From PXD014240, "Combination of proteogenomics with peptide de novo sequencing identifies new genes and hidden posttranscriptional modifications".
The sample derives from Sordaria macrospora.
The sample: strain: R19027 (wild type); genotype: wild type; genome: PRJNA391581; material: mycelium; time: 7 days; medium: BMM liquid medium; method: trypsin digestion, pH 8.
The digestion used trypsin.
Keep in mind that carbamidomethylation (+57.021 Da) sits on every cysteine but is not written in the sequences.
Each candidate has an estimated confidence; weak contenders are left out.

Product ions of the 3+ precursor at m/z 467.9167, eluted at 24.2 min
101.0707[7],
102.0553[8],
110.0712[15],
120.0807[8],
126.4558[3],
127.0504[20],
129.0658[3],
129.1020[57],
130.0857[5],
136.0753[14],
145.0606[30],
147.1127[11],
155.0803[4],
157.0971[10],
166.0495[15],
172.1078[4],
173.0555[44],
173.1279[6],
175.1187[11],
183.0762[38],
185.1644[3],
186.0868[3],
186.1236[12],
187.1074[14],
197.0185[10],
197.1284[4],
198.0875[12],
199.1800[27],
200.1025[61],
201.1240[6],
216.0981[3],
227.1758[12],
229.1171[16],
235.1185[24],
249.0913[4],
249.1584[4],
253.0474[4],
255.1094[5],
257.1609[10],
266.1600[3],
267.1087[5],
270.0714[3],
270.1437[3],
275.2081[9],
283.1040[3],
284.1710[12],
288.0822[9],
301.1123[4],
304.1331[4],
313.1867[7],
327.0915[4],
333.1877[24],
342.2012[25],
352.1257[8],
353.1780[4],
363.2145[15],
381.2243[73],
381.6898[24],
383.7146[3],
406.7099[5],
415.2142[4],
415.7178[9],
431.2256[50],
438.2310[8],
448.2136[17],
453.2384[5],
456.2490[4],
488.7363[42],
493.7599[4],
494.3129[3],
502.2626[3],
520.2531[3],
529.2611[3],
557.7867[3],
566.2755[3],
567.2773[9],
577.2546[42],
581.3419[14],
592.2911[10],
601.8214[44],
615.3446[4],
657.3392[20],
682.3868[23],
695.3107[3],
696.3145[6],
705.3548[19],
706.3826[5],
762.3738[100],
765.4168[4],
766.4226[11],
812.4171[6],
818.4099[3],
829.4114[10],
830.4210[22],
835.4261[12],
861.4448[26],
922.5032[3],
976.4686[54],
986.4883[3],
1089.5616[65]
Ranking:
1) AQLLDVGKEDSAR: 99%
PTMs: none | Chemical formula: C58H100N18O22 | Error: +1.6 ppm | Matched intensity: 57% | Bond coverage: 10 of 12 | Protein match: DUF292-domain-containing protein (SMACR_01828, A0A8S9A2Z4) | Protein positions: 42-54 | Organism: Sordaria macrospora | Peptide ends: one end was not made by the enzyme | Stretches of unproven order: A1-Q2, S11-A12
Peaks accounted for:
175.1187,y1+
333.1877,y3+
448.2136,y4+
577.2546,y5+
705.3548,y6+
353.1780,y6++
762.3738,y7+
381.6898,y7++
861.4448,y8+
431.2256,y8++
976.4686,y9+
488.7363,y9++
1089.5616,y10+
601.8214,y11++
200.1025,b2+
313.1867,b3+
216.0981,y4-NH3++
657.3392,y12-NH3++
183.0762,b2-NH3+
172.1078,a2+
129.1020,internal VG-CO
157.0971,internal VG
186.1236,internal GK
199.1800,internal LL-CO
201.1240,internal LD-CO
227.1758,internal LL
229.1171,internal LD
342.2012,internal LLD
101.0707,Q immonium
102.0553,E immonium